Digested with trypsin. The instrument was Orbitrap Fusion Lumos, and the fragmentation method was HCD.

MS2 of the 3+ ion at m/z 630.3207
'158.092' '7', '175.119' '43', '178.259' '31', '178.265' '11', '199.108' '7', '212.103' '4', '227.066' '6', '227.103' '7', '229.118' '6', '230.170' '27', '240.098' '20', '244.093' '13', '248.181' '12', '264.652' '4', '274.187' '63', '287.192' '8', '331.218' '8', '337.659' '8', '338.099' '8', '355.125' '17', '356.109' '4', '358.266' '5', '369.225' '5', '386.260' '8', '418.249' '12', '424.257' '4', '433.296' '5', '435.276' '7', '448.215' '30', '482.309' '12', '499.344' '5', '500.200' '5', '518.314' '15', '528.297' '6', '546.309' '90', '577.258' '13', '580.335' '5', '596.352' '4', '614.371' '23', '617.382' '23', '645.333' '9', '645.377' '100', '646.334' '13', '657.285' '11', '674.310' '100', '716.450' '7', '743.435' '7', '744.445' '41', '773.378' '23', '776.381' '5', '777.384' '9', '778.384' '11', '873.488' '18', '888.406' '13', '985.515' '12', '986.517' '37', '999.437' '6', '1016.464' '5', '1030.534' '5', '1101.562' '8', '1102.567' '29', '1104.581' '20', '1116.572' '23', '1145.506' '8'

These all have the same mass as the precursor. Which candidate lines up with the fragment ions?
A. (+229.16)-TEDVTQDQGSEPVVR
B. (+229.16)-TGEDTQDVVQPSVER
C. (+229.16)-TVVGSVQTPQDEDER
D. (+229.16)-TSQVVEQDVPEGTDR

(+229.16)-TSQVVEQDVPEGTDR, choice D. b and y ions that find a matching peak: 3 for A, 2 for B, 2 for C and 16 for D.

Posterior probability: 99%
Assignments:
158.092 y(1)-NH3
175.119 y(1)
199.108 int. PE-CO
227.103 int. PE
229.118 int. VE
230.170 tag ion
244.093 int. QD
331.218 b(1)
337.659 y(6)^2
418.249 b(2)
448.215 y(4)
500.200 int. PEGTD
518.314 a(3)
528.297 b(3)-H2O
546.309 b(3)
577.258 y(5)
617.382 a(4)
645.377 b(4)
657.285 y(6)-NH3
674.310 y(6)
716.450 a(5)
744.445 b(5)
773.378 y(7)
873.488 b(6)
888.406 y(8)
999.437 y(9)-NH3
1016.464 y(9)
1116.572 b(8)
1145.506 y(10)
Probable co-eluting peptide: (+229.16)-GVLDQQDVR, charge 2, m/z 629.85; its peaks: y(2) 274.187, b(2) 386.260, b(3) 499.344, b(4) 614.371, y(5) 645.333, b(7) 985.515